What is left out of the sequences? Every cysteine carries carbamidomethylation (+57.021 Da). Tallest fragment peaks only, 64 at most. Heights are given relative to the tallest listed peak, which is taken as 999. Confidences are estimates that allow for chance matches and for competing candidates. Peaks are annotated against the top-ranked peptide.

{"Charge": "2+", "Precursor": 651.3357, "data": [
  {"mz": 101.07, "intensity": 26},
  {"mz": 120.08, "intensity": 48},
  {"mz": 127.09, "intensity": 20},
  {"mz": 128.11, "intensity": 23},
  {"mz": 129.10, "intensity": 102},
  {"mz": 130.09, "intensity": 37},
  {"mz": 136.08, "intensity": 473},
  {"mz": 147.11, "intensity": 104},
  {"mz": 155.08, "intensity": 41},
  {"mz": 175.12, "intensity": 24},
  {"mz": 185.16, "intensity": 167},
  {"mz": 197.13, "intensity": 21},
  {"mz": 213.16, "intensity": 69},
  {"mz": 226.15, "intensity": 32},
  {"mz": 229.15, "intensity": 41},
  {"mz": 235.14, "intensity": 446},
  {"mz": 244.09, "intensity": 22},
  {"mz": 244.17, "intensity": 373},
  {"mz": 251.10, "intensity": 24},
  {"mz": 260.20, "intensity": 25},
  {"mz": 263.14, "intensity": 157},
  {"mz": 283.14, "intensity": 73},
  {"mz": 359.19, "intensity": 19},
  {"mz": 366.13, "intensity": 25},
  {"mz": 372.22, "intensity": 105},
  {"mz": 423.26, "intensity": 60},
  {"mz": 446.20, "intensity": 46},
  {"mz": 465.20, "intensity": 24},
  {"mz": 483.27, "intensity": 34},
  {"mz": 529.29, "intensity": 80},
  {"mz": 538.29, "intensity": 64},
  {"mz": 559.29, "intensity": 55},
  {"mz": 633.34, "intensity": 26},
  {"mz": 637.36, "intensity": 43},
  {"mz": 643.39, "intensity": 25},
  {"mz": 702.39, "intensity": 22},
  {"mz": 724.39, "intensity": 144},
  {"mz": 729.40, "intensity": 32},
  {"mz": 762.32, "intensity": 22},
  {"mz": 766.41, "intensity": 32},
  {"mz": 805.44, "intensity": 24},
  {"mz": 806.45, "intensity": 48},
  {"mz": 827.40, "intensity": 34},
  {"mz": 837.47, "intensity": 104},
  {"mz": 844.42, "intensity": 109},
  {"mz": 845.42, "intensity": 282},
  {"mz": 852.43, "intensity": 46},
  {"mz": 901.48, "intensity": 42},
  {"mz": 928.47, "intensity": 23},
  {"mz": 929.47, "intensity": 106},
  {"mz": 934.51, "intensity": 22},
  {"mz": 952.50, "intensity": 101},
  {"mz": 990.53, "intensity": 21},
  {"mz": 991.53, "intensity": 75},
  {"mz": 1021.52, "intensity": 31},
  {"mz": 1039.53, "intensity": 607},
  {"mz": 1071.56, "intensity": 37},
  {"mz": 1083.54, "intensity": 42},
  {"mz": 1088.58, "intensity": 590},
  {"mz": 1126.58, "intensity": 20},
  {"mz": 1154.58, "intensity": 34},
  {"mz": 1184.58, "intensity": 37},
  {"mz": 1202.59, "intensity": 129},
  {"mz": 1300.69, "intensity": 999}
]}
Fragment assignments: [(129.10, "y1-H2O"), (130.09, "y1-NH3"), (136.08, "imm Y"), (147.11, "y1"), (235.14, "a2"), (260.20, "y2"), (263.14, "b2"), (366.13, "internal-YSD"), (423.26, "y3"), (465.20, "b4"), (538.29, "y4"), (637.36, "y5"), (724.39, "y6"), (837.47, "y7"), (952.50, "y8"), (1021.52, "y9-H2O"), (1039.53, "y9"), (1184.58, "y10-H2O"), (1202.59, "y10")]
Shortlist: {"VYSDLSVDYLK": "99%"}
Mods: none
Molecular formula: C60H92N12O20
Monoisotopic mass: 1300.6551 Da
Explained intensity: 40%
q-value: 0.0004
Observed mass: 1300.657 Da
Stretches of unproven order: none

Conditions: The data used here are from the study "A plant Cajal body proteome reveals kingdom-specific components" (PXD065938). Source organism: Nicotiana benthamiana. Cleaved with trypsin. Multiply charged fragments may be listed at their singly charged m/z, since the data were charge-deconvoluted.